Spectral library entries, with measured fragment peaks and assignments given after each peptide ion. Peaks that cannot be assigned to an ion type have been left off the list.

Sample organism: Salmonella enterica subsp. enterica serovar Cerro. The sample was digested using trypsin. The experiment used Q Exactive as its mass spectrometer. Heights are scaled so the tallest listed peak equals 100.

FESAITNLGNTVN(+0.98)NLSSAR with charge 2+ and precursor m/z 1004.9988
m/z 175.1188 (15) (y(1))
m/z 197.1285 (5) (IT-H2O internal)
m/z 215.1387 (5) (IT internal)
m/z 216.0974 (7) (TN internal)
m/z 228.1346 (6) (NL internal)
m/z 246.1554 (6) (y(2))
m/z 249.1235 (15) (a(2))
m/z 270.1084 (4) (ESA-H2O internal)
m/z 272.1602 (7) (SAI internal)
m/z 277.1181 (28) (b(2))
m/z 288.1192 (5) (ESA internal)
m/z 311.1711 (4) (ITN-H2O internal)
m/z 329.1825 (7) (ITN internal)
m/z 333.1873 (10) (y(3))
m/z 346.1395 (21) (b(3)-H2O)
m/z 364.1495 (20) (b(3))
m/z 373.2088 (5) (SAIT internal)
m/z 407.1925 (5) (a(4))
m/z 417.1761 (27) (b(4)-H2O)
m/z 420.2201 (21) (y(4))
m/z 435.1874 (20) (b(4))
m/z 533.3009 (6) (y(5))
m/z 548.2731 (6) (b(5))
m/z 631.3124 (4) (b(6)-H2O)
m/z 647.3473 (39) (y(6))
m/z 649.3247 (5) (b(6))
m/z 745.3485 (6) (b(7)-H2O)
m/z 746.3361 (5) (b(7)-NH3)
m/z 762.3726 (20) (y(7))
m/z 861.4362 (16) (y(8))
m/z 876.4489 (6) (b(8))
m/z 962.4905 (19) (y(9))
m/z 1059.4978 (4) (y(10)-NH3)
m/z 1076.5352 (16) (y(10))
m/z 1115.5481 (15) (y(11)-H2O)
m/z 1133.5544 (100) (y(11))
m/z 1229.6123 (5) (b(12)-H2O)
m/z 1246.6421 (27) (y(12))
m/z 1343.6589 (8) (y(13)-NH3)
m/z 1360.6819 (39) (y(13))
m/z 1443.7236 (5) (y(14)-H2O)
m/z 1444.7067 (13) (y(14)-NH3)
m/z 1461.7289 (65) (y(14))
m/z 1574.8130 (11) (y(15))
Probability correct: 0.99